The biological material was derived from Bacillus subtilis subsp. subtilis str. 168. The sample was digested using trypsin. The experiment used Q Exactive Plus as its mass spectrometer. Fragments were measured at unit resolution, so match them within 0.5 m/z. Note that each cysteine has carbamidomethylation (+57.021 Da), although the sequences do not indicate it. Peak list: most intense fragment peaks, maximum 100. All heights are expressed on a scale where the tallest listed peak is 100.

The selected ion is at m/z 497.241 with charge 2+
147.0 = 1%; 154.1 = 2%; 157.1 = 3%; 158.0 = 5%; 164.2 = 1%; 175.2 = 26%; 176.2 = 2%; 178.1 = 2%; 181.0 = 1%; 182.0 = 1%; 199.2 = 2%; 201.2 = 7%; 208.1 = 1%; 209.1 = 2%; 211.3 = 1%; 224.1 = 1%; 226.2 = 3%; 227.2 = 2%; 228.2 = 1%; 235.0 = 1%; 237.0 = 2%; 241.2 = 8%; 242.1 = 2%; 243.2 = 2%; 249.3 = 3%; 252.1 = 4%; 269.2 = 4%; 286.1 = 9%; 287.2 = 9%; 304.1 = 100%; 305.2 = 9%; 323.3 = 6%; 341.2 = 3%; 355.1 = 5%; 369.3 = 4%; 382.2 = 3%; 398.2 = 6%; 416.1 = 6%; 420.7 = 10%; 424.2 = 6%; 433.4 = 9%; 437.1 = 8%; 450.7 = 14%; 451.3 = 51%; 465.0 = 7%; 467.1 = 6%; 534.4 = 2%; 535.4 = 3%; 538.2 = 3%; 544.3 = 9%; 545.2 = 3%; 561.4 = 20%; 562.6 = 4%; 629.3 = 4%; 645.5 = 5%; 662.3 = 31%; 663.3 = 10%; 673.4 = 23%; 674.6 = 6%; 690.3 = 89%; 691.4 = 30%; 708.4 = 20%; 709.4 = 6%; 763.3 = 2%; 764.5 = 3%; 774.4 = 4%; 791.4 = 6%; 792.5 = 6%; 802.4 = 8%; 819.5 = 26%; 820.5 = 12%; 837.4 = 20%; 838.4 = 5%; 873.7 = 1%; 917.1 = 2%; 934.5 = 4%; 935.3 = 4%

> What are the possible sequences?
{"REFQEER": "99%"}

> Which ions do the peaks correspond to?
y1-H2O	157.1
y1	175.2
b2-NH3	269.2
b2	286.1
y2-NH3	287.2
y2	304.1
y3 or b3	433.4
b4-NH3 or y4-NH3	544.3
y4 or b4	561.4
b5-NH3	673.4
b5-NH3 isotope	674.6
b5	690.3
b5 isotope	691.4
y5	708.4
y5 isotope	709.4
b6-NH3	802.4
b6	819.5
b6 isotope	820.5
y6	837.4
y6 isotope	838.4

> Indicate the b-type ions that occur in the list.
b2, b5 and b6.

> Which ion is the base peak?
That's y2 at m/z 304.1, in other words the last 2 residues (ER), charge 1+.

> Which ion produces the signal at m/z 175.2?
At m/z 175.2: y1, corresponding to the last residue (R), charge 1+.

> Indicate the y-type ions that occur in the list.
y1, y2, y5 and y6.